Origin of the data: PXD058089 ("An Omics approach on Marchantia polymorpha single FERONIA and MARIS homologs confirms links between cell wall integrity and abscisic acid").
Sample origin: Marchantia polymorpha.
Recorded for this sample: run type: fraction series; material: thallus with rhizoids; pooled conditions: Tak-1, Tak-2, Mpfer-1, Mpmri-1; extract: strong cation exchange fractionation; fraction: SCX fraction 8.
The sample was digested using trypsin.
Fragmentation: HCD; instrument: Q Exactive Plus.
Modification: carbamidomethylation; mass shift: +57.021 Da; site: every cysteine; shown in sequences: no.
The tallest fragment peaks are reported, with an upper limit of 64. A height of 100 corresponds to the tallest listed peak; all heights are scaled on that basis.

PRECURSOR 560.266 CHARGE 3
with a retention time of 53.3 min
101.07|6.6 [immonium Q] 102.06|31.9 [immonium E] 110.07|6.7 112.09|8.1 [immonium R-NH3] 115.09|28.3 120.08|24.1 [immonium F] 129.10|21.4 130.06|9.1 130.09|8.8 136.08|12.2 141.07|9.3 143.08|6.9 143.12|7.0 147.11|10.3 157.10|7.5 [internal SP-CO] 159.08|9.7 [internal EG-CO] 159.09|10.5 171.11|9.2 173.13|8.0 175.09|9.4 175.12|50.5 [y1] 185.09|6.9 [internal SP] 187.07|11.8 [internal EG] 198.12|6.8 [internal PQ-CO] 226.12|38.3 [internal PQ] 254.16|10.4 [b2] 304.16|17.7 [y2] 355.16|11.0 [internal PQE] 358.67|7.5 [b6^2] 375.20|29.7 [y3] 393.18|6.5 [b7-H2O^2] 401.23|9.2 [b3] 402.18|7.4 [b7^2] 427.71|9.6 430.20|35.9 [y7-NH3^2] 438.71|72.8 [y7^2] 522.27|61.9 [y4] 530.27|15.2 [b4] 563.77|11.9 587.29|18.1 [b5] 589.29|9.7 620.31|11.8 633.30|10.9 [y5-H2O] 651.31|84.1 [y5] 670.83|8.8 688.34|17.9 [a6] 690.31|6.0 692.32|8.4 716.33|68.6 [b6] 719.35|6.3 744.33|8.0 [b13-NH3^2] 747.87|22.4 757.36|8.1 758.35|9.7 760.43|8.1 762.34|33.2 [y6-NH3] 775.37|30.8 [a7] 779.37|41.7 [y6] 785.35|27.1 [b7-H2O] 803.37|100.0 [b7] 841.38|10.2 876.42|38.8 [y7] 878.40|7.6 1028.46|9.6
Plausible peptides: {"RPFEGESPQEFAER": 0.99}
Chemical formula: C73H107N21O25
Bond coverage: 12 of 13
Protein: Single-stranded DNA-binding protein (AXG93_1390s1230, A0A176W7U1)
Protein positions: 148-161
Observed mass: 1677.776 Da